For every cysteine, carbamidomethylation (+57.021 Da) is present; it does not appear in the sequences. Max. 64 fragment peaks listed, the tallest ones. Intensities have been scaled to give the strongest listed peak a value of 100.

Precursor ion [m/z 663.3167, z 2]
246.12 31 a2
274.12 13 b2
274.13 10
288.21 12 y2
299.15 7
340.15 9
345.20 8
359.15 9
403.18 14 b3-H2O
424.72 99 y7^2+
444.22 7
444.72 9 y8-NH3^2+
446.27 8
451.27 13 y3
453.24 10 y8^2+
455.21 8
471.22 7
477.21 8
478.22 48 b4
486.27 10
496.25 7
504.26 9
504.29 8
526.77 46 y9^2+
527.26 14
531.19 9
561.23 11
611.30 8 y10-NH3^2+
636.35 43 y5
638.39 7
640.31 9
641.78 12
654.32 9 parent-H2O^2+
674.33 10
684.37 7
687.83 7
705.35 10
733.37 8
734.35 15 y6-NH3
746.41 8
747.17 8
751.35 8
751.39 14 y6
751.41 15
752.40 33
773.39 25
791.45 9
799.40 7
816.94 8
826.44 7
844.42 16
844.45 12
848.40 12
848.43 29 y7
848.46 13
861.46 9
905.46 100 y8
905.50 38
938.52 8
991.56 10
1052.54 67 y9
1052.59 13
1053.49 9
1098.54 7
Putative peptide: SWFGPN(deam)GQYIR
Match confidence: near certain, 99%
Next best: nothing close
Formula: C62H84N16O17; Intensity explained: 54%; Bonds covered: 7 of 10; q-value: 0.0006; Observed mass: 1324.619 Da

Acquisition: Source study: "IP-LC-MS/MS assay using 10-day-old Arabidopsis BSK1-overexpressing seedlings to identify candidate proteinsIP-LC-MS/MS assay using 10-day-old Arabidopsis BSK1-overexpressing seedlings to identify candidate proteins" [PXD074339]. In terms of species, the sample is from Arabidopsis thaliana. The study seeks proteins that interact with the kinase BSK1 in Arabidopsis. Experimental condition: material: seedlings; time: 10 days; extract: anti-GFP immunoprecipitation. The digest was prepared with trypsin. Mass spectrometer: timsTOF Pro. Fragmentation method: CID.